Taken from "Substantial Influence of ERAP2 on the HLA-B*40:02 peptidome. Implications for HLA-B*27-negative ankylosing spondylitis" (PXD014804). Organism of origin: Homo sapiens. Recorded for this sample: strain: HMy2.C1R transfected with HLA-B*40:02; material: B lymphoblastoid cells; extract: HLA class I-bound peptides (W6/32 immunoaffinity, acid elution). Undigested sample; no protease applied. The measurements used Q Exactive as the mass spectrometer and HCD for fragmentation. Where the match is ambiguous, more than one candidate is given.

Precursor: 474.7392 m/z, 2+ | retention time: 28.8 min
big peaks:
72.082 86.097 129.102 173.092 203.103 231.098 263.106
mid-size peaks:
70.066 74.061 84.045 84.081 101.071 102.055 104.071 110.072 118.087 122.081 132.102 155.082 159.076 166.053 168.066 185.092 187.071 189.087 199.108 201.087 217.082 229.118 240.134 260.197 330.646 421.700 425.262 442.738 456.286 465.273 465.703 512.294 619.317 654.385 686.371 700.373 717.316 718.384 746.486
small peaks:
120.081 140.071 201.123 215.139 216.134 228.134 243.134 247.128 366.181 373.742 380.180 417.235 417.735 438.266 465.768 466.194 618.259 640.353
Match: TEVKVEPM(+15.99)
Est. probability: 99%
Precursor error: +0.5 ppm
Intensity explained: 45%
Bonds covered: 4 of 7
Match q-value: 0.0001
Protein: Kinetochore-associated protein DSN1 homolog (DSN1, Q9H410)
Taxon: Homo sapiens
Order not fixed by the main ion series: T1-E2, K4-E6
Annotation:
ion	m/z
P immonium	70.066
V immonium	72.082
a1	74.061
E-H2O immonium	84.045
K-NH3 immonium	84.081
E immonium	102.055
y1	166.053
y2-CH4SO	199.108
a2	203.103
b2	231.098
y2	263.106
parent-CH4SO++	442.738
y5	619.317
y6-CH4SO	654.385
b6	686.371
y6-H2O	700.373
y6	718.384